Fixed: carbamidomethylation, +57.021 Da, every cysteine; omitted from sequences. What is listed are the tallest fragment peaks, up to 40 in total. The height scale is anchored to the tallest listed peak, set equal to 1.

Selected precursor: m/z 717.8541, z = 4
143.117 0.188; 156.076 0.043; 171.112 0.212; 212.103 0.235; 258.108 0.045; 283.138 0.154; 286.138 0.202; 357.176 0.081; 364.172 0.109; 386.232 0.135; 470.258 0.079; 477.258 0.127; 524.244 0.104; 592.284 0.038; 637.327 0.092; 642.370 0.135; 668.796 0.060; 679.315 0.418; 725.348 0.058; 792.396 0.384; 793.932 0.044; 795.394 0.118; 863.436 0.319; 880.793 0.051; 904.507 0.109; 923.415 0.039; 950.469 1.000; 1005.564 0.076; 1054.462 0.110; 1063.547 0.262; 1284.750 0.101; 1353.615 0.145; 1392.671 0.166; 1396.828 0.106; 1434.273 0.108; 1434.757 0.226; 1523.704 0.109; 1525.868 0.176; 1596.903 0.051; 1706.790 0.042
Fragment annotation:
- 156.076: y1
- 364.172: y3
- 477.258: y4
- 592.284: y5
- 679.315: y6
- 792.396: y7
- 863.436: y8
- 950.469: y9
- 1706.790: y16
- 171.112: b2
- 286.138: b3
- 357.176: b4
- 470.258: b5
- 1063.547: b11
- 1392.671: b14
- 1523.704: b15
- 143.117: a2
- 212.103: internal PN
- 258.108: internal ADA
- 283.138: internal PNA
Assignment: VADALTNAVAHVDDMPNALSALSDLHAH
Confidence: very strong
Precursor mass error: +0.0 ppm; Cleavages seen: 16 of 27; Protein: Hemoglobin subunit alpha (HBA1, P69905); Residues: 63-90; Organism: Homo sapiens; Measured neutral mass: 2867.387 Da; Cleavage: one end was not made by the enzyme

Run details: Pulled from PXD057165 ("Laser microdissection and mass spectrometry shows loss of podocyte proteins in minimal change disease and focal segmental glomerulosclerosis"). Sample origin: Homo sapiens. Sample conditions: material: kidney glomeruli (laser-microdissected, FFPE biopsy); clinical group: control (time zero kidney transplant). The enzyme used for digestion was trypsin. The measurements were made on Q Exactive.